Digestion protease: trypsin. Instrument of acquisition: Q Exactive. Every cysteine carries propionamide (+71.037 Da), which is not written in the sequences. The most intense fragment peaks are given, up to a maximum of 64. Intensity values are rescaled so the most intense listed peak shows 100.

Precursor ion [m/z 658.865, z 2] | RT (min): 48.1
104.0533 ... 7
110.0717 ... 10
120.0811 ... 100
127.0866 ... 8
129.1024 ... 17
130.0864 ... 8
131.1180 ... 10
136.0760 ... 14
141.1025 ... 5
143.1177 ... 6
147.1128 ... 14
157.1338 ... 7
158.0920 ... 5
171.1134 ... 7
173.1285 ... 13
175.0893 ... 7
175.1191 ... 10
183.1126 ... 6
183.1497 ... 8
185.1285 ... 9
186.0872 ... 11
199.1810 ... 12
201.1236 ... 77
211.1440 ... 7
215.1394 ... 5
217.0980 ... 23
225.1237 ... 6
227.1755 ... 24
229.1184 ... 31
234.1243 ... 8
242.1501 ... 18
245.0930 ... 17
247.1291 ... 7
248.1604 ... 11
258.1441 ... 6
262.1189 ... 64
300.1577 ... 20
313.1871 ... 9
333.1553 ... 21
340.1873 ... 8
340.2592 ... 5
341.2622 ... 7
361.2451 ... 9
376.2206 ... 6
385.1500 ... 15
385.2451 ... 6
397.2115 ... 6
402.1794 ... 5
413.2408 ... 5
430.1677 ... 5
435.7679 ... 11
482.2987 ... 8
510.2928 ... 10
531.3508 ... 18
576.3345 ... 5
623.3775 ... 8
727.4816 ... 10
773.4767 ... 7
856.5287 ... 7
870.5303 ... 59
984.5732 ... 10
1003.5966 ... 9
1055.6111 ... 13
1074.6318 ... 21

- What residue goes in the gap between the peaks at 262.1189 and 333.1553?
  Observed 71.0364, residue mass 71.0371, matched to alanine (A).

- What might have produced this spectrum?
  FNANPLEGLLTK (near certain, 99%)

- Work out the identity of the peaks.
  120.0811 F immonium, 129.1024 y1-18, 130.0864 y1-17, 143.1177 int. GL-28, 147.1128 y1, 158.0920 int. NA-28, 171.1134 int. GL, 183.1497 int. PL-28, 186.0872 int. NA, 199.1810 int. LL-28, 211.1440 int. PL, 215.1394 int. LT, 227.1755 int. LL, 234.1243 a2, 245.0930 b2-17, 248.1604 y2, 262.1189 b2, 300.1577 int. LEG, 333.1553 b3, 340.1873 int. PLE, 361.2451 y3, 385.2451 int. GLLT, 397.2115 int. PLEG, 413.2408 int. LEGL, 430.1677 b4-17, 435.7679 y8^2+, 510.2928 int. PLEGL, 531.3508 y5, 623.3775 int. PLEGLL, 773.4767 y7, 870.5303 y8, 984.5732 y9, 1055.6111 y10

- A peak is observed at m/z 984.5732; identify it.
  mz=984.5732; ion=y9; description=the last 9 residues (NPLEGLLTK), charge 1+